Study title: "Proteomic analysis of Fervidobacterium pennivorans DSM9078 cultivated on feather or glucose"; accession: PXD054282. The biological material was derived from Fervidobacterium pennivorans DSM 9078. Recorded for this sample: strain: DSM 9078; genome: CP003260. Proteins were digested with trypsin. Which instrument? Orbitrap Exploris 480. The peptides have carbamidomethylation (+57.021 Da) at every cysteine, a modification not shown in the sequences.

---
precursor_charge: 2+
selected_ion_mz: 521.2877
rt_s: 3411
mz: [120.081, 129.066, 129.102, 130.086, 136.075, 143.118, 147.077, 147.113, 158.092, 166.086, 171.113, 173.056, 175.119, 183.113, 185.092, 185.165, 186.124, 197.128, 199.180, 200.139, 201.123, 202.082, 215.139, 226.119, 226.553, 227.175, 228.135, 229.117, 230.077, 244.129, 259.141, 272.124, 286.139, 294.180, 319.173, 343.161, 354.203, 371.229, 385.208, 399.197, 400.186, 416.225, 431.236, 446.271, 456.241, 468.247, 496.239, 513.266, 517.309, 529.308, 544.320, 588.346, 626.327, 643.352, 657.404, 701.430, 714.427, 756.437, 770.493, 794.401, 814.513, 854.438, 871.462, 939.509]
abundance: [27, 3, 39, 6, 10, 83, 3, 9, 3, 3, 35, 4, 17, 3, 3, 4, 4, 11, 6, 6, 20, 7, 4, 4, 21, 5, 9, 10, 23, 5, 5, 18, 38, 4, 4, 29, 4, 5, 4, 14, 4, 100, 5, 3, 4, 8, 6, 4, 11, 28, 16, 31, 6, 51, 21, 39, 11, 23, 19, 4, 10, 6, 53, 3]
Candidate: GIDLNIPSGR
Posterior probability: 0.99
Theoretical neutral mass: 1040.5615 Da | Intensity explained: 56% | Bonds covered: 7 of 9 | Neutral mass: 1040.561 Da
Labelled peaks: y1 175.12 | y3 319.17 | y4 416.23 | y5 529.31 | y6 643.35 | y7 756.44 | y8 871.46 | b2 171.11 | b3 286.14 | b5 513.27 | y1-NH3 158.09 | y4-NH3 399.20 | y6-NH3 626.33 | y8-NH3 854.44 | b5-NH3 496.24 | a2 143.12 | int PS 185.09 | int LN-CO 200.14 | int ID-CO 201.12 | int LN 228.14 | int ID 229.12 | int DLN 343.16
Probable second peptide in the scan: DGVIIINAAR, 2+, precursor 521.31. Ions: b2 173.06 | b3 272.12 | b4 385.21 | y4 431.24 | y5 544.32 | y6 657.40 | y7 770.49